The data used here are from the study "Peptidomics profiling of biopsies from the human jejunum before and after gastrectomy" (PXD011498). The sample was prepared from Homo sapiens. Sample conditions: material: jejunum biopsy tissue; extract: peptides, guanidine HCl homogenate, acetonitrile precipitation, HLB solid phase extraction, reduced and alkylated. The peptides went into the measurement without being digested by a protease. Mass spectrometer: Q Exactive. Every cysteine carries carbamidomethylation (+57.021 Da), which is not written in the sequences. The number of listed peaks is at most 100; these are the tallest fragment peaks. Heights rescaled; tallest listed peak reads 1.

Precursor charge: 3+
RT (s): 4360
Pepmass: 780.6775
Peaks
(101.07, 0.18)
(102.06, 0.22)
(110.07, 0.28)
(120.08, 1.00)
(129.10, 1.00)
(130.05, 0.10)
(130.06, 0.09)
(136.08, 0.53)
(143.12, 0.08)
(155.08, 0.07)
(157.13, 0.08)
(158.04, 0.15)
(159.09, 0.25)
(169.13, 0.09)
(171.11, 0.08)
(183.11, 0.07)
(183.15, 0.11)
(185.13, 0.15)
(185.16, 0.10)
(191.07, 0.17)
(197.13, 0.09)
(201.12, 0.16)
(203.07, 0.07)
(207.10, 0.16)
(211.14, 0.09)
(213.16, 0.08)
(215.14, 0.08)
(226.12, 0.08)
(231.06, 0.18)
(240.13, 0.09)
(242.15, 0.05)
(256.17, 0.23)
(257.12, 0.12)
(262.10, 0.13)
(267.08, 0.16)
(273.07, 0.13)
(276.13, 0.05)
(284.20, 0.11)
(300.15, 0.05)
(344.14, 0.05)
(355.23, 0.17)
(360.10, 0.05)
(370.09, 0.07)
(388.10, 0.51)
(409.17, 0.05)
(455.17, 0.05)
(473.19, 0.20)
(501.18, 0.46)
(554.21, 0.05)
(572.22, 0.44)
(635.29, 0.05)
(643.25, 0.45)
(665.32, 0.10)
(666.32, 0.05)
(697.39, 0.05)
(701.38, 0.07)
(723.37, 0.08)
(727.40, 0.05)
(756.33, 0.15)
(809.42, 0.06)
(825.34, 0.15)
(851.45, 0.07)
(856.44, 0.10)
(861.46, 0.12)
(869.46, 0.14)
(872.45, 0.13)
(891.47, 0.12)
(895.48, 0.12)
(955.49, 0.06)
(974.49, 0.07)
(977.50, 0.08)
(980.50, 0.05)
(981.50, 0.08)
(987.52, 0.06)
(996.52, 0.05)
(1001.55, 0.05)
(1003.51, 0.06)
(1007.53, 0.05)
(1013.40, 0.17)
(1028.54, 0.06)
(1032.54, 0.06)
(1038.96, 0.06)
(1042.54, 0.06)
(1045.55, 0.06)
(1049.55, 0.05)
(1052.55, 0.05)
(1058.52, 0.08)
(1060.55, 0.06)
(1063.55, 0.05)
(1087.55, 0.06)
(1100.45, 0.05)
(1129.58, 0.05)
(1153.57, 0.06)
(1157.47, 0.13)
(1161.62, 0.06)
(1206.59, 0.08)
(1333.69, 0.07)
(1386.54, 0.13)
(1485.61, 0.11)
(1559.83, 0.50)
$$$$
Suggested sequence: [+42.0106]-DDDIAALVVDNGSGMCKAGFAGD
Est. probability: 99%
Close rivals: -
Modified residues: acetylation on the N-terminus | Precursor error: +2.6 ppm | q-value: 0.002 | Source protein: Actin, cytoplasmic 1 (ACTB, P60709) | Protein positions: 2-24 | Species: Homo sapiens | Stretches of unproven order: D10-N11, S13-C16, K17-G19, G22-D23
Peak labels:
* 120.08 = imm(F)
* 388.10 = b(3)
* 501.18 = b(4)
* 643.25 = b(6)
* 572.22 = b(5)
* 256.17 = int(IAA)
* 473.19 = a(4)
* 191.07 = y(2)
* 355.23 = int(AALV)
* 756.33 = b(7)
* 158.04 = b(1)
* 273.07 = b(2)
* 1157.47 = y(12)
* 1386.54 = y(14)
* 262.10 = y(3)
* 1485.61 = y(15)
* 284.20 = int(ALV)
* 130.05 = a(1)
* 665.32 = y(7)
* 370.09 = b(3)-18
* 1100.45 = y(11)
* 360.10 = a(3)
* 276.13 = int(AGF)
* 344.14 = int(DDI)
* 409.17 = y(4)
* 554.21 = b(5)-18
* 300.15 = int(DIA)